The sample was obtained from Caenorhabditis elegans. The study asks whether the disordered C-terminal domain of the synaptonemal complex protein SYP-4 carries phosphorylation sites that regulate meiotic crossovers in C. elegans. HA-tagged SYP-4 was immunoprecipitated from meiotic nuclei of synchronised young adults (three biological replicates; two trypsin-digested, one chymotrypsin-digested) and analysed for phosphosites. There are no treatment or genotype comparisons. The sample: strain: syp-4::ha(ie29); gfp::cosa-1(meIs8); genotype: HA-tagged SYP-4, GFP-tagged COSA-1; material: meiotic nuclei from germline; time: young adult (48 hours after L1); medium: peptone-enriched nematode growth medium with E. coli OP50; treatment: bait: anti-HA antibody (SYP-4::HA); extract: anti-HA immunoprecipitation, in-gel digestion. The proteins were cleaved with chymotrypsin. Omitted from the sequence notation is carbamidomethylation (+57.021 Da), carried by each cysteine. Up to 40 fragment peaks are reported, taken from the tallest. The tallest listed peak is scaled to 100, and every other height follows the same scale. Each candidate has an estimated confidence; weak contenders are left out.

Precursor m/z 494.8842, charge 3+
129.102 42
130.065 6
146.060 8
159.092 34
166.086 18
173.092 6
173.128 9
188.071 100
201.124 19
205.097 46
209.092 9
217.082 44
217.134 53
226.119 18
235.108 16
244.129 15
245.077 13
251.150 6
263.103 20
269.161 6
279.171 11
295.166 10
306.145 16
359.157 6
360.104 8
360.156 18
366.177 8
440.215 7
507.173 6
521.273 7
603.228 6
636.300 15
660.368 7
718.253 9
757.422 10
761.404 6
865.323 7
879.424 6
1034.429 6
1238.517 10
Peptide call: PFDEDDKDKSTW
P(correct): 99%
Other candidates: none
Modified residues: none | Calculated mass: 1481.6311 Da | Error: -0.2 ppm | Matched intensity: 35% | Bonds covered: 7 of 11 | From protein: 26S proteasome non-ATPase regulatory subunit 7 (rpn-8, O61792) | Protein's organism: Caenorhabditis elegans | Precursor neutral mass: 1481.631 Da
Fragment matches: 205.097 = y1, 306.145 = y2, 521.273 = y4, 636.300 = y5, 879.424 = y7, 440.215 = y7(2+), 1238.517 = y10, 360.156 = b3, 217.134 = a2, 359.157 = internal DDK, 360.104 = internal DED, 507.173 = internal FDED, 159.092 = imm W